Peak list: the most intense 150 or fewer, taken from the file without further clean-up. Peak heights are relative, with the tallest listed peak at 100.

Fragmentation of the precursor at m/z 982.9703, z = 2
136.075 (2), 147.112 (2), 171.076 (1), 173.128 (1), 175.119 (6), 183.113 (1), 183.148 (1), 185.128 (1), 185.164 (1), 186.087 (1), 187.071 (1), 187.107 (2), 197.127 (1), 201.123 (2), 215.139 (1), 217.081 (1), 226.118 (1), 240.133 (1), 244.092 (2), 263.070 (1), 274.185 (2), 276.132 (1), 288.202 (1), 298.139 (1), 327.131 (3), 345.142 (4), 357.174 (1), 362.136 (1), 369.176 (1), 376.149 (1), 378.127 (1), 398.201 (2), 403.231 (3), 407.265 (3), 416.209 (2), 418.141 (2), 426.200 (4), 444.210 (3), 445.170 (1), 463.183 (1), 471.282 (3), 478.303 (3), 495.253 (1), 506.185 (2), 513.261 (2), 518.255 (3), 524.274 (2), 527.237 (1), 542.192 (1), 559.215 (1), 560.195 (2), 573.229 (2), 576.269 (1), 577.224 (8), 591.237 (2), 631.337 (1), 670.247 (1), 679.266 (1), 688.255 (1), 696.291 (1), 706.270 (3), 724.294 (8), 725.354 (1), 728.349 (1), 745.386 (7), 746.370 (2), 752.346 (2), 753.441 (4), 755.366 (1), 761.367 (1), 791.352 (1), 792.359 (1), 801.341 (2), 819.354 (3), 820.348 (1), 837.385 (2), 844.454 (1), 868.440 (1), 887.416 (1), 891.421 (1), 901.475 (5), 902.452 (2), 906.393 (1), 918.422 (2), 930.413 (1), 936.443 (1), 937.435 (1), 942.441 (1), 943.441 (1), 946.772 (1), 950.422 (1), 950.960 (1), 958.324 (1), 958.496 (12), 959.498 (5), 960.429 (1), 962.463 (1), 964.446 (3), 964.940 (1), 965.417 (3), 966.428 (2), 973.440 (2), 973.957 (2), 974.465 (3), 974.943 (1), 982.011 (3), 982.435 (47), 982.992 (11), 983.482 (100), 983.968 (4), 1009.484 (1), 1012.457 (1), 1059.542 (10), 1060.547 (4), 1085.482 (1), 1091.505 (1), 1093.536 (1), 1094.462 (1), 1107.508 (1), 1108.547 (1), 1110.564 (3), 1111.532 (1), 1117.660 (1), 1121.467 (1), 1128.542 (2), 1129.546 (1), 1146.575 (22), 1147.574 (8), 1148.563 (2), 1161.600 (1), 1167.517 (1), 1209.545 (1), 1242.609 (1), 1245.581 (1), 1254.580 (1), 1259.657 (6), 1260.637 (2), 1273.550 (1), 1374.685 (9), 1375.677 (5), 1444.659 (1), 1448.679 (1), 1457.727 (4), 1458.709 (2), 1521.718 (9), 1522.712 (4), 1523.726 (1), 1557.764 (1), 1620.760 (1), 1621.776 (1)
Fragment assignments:
internal TV-CO 173.128
y1 175.119
internal TV-H2O 183.113
internal AD 187.071
internal TV 201.123
internal DT 217.081
b3 244.092
internal M[Oxidation]D 263.070
y2 274.185
b4-H2O 327.131
b4 345.142
internal VM[Oxidation]D 362.136
y3 403.231
b5-H2O 426.200
b5 444.210
internal DTVM[Oxidation] 463.183
y4 518.255
b6-H2O 573.229
b6 591.237
y5 631.337
b7-H2O 688.255
b7 706.270
y6-NH3 728.349
y6 745.386
y14-H2O^2 752.346
y14^2 761.367
b8-H2O 801.341
b8 819.354
y7 844.454
y8 901.475
b9 906.393
b10-CH4SO 943.441
p-CH4SO^2 950.960
y9 958.496
y9 M+1 959.498
p-H2O^2 973.957
p-NH3^2 974.465
y10 1059.542
y10 M+1 1060.547
b12 1121.467
y11-H2O 1128.542
y11-H2O M+1 1129.546
y11 1146.575
y11 M+1 1147.574
y12-NH3 1242.609
y12 1259.657
y13 1374.685
y13 M+1 1375.677
y14-CH4SO 1457.727
y14 1521.718
y14 M+1 1522.712
y14 M+2 1523.726
y15 1620.760
y15 M+1 1621.776
Peptide call: GADTVM[Oxidation]DLSTGGVNLDEVR, 99%
Calculated monoisotopic mass: 1963.9157 Da
Error: +5.3 ppm
Explained intensity: 39%
Cleavages seen: 16 of 18
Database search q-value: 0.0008
Precursor neutral mass: 1963.926 Da
Order not shown by the fragments: G1-D3

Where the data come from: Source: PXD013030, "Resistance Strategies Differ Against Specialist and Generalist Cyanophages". Cleavage enzyme: trypsin. Setup: Q Exactive, HCD.